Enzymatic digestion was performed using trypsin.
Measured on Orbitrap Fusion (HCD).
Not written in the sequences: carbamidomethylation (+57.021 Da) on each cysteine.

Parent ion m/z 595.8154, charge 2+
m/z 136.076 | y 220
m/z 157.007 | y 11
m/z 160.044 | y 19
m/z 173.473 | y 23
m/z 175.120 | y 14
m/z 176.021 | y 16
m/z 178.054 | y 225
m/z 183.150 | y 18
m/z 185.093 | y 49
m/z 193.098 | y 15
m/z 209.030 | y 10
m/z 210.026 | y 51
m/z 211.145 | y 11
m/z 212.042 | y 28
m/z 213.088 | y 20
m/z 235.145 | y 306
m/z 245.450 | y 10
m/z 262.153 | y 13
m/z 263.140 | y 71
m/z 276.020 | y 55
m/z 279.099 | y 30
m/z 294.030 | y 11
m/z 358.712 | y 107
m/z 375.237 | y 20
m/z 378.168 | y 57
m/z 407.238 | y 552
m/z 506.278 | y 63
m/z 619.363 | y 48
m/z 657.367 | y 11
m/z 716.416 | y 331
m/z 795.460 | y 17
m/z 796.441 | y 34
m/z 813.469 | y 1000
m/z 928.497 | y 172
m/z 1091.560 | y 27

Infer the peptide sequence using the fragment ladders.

The precursor at m/z 595.8154, charge 2+, has a neutral mass of 1189.616 Da.

y series, read from the C-terminus, starting from water plus a proton (19.018):
y1 175.120: +156.102 = R
y2 262.153: +87.033 = S
y3 375.237: +113.084 = L/I
y4 506.278: +131.041 = M
y5 619.363: +113.085 = L/I
y6 716.416: +97.053 = P
y7 813.469: +97.053 = P
y8 928.497: +115.028 = D
y9 1091.560: +163.063 = Y
Gap between the last y ion and the whole peptide (MH+): 99.06 = V

Series: b; read from: N-terminus; start: a proton (1.007):
b2 263.140: +262.133 = a mass that would fit V + Y
b3 378.168: +115.028 = D

It matches VYDPPIMLSR, which is 1189.617 Da by calculation. The mass differences alone cannot distinguish L from I.

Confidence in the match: secure
Peak assignments: 136.076 imm Y | 175.120 y1 | 183.150 internal-PI-CO | 185.093 internal-DP-CO | 211.145 internal-PI | 213.088 internal-DP | 235.145 a2 | 262.153 y2 | 263.140 b2 | 279.099 internal-YD | 358.712 y6^2 | 375.237 y3 | 378.168 b3 | 407.238 y7^2 | 506.278 y4 | 619.363 y5 | 716.416 y6 | 795.460 y7-H2O | 796.441 y7-NH3 | 813.469 y7 | 928.497 y8 | 1091.560 y9